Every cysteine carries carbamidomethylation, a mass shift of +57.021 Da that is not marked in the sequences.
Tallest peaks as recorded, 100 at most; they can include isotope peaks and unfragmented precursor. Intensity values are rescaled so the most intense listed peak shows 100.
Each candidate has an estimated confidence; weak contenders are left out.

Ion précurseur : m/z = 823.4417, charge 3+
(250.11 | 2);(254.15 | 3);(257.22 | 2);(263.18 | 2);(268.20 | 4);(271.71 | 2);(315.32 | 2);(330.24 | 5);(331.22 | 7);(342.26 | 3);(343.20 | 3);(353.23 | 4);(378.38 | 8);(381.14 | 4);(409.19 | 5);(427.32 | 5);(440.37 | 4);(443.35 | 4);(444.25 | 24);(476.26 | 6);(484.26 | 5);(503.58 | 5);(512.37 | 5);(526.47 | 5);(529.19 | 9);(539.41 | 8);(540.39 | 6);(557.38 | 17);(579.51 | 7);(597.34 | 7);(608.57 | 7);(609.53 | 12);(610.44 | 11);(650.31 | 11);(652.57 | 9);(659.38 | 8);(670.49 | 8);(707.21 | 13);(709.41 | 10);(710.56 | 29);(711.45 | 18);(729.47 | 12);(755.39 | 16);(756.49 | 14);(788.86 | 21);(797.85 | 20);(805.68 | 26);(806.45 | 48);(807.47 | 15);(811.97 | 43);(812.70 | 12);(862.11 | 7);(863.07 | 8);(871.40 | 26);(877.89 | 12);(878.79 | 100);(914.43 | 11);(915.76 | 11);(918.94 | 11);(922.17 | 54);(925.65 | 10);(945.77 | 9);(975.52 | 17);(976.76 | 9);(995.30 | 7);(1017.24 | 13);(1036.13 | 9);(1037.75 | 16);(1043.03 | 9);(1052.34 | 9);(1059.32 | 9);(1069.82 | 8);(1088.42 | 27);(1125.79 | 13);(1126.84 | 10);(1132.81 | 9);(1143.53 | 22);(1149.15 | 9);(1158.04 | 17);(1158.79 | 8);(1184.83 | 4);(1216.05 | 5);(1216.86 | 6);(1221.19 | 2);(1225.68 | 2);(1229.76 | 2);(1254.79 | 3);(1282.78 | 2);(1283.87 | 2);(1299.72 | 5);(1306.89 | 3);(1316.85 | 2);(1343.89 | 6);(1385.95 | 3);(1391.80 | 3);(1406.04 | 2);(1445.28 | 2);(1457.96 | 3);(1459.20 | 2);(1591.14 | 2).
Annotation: -
Peptide candidates: unknown
Observed mass: 2467.303 Da

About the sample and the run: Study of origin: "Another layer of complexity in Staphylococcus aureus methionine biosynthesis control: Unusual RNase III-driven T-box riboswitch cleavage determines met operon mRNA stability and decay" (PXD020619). The sample originates from Staphylococcus aureus subsp. aureus str. Newman. The proteins had been digested by trypsin. Expect fragment mass errors of up to 0.5 m/z.